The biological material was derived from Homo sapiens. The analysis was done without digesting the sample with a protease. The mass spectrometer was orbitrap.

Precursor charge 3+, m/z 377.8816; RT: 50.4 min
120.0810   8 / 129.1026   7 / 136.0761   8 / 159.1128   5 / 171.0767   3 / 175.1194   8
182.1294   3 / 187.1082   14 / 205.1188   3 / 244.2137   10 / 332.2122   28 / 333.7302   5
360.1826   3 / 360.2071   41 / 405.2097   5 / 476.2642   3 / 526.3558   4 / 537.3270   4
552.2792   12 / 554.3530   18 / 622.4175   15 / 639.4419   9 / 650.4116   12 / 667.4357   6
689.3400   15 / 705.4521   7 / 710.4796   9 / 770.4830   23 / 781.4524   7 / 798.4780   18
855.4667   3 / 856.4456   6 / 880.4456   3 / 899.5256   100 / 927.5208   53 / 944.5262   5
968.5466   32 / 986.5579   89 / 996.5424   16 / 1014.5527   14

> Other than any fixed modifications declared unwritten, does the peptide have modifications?
Negative.

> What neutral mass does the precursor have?
Take the m/z, subtract 1.00728, multiply what remains by 3, and you get 1130.623 Da.

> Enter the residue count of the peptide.
A total of 9 residues.

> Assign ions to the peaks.
187.1082 (y2-H2O), 205.1188 (y2), 526.3558 (a4), 537.3270 (b4-NH3), 554.3530 (b4), 639.4419 (a5), 650.4116 (b5-NH3), 667.4357 (b5), 770.4830 (a6), 781.4524 (b6-NH3), 798.4780 (b6), 899.5256 (a7), 927.5208 (b7), 986.5579 (a8), 996.5424 (b8-H2O), 1014.5527 (b8)

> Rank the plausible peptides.
IQRRIMESV
P(correct): 0.99

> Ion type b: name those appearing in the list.
b4, b5, b6, b7 and b8.

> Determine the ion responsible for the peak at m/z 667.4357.
m/z 667.4357 is due to b5, that is, the first 5 residues (IQRRI), charge 1+.

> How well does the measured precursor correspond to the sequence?
Expected m/z 377.8816; deviation 0.0 ppm.